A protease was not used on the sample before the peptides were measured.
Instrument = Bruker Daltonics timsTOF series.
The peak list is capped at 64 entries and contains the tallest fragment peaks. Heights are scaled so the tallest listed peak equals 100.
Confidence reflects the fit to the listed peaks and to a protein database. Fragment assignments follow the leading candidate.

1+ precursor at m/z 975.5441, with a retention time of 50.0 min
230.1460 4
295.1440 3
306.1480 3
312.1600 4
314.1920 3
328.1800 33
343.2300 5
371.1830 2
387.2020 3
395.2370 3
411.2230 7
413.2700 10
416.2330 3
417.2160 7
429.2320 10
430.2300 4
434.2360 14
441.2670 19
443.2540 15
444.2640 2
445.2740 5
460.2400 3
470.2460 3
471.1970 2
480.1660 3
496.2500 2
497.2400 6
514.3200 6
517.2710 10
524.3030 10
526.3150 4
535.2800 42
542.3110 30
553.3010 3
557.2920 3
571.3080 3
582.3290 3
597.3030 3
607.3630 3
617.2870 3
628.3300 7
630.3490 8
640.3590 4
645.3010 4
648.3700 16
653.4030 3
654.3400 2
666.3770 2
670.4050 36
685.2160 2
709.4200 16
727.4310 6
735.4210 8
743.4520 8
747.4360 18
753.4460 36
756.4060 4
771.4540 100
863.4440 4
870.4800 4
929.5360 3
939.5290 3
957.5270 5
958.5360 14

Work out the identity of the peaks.
306.1480 is y2, 434.2360 is y3, 535.2800 is y4, 648.3700 is y5, 747.4360 is y6, 328.1800 is b3, 441.2670 is b4, 542.3110 is b5, 670.4050 is b6, 771.4540 is b7, 517.2710 is y4-H2O, 630.3490 is y5-H2O, 524.3030 is b5-H2O, 753.4460 is b7-H2O, 413.2700 is a4, 514.3200 is a5, 743.4520 is a7, 957.5270 is prec-H2O, 958.5360 is prec-NH3, 230.1460 is internal-TK, 343.2300 is internal-ITK, 429.2320 is internal-DVIT, 430.2300 is internal-DVIT M+1

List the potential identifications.
IDVITKTW [99%]

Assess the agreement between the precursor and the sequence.
Theoretical m/z 975.5510; mass error -7.0 ppm.